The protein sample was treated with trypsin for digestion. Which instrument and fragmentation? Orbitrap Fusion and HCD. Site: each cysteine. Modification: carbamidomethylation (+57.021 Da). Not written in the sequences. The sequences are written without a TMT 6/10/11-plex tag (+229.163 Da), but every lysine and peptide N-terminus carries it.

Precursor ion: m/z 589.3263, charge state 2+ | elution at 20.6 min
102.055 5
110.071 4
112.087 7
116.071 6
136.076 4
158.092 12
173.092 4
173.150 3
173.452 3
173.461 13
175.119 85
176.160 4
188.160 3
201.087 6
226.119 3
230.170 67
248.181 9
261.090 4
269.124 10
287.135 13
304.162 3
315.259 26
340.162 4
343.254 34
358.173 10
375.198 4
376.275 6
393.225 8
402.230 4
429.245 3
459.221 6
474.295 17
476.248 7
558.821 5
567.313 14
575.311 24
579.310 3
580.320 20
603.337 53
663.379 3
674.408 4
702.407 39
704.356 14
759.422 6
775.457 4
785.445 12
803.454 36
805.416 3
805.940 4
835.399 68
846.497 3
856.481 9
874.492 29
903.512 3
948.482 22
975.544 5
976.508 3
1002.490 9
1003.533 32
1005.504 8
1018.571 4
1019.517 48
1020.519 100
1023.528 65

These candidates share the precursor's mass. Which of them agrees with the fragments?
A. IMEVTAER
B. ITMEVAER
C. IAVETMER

Candidate A. Compare the matched b and y ions: 14 for A, 8 for B and 6 for C.

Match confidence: confident, 99%
Ion assignments: y1 175.119, y2 304.162, y3 375.198, y4 476.248, y5 575.311, y6 704.356, y7 835.399, b1 343.254, b2 474.295, b3 603.337, b4 702.407, b5 803.454, b6 874.492, b7 1003.533, y1-NH3 158.092, y2-NH3 287.135, y3-NH3 358.173, y4-NH3 459.221, b5-H2O 785.445, b6-H2O 856.481, a1 315.259, a4 674.408, a5 775.457, a6 846.497, a7 975.544, precursor-H2O++ 580.320, TA internal 173.092, AE internal 201.087, ME internal 261.090, Imm-E 102.055, Imm-R-NH3 112.087, tag ion 230.170